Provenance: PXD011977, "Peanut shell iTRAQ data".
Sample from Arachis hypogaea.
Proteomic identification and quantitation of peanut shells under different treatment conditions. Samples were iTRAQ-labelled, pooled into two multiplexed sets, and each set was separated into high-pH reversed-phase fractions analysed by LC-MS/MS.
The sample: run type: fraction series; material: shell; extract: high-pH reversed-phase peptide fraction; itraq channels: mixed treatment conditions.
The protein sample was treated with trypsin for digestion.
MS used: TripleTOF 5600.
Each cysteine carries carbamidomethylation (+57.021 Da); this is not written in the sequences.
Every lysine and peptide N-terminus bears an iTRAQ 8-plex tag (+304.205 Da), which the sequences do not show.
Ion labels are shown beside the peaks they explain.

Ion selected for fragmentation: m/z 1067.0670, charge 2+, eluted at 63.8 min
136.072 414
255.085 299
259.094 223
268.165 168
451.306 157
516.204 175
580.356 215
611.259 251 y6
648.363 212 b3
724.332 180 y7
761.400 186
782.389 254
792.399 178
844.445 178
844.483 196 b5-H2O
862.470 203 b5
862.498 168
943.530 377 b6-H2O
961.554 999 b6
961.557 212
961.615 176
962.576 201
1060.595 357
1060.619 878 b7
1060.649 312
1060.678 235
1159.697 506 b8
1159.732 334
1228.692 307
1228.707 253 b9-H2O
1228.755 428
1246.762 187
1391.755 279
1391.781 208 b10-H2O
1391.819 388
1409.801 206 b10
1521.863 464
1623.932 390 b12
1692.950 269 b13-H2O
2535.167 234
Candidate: LDDITVVVSYITSSTSE (0.99)
Modified residues: only the fixed ones
Formula: C86[13C]7H153N20[15N]O35
Monoisotopic mass: 2132.1043 Da
Precursor mass error: +7.1 ppm
Intensity explained: 43%
Observed mass: 2132.119 Da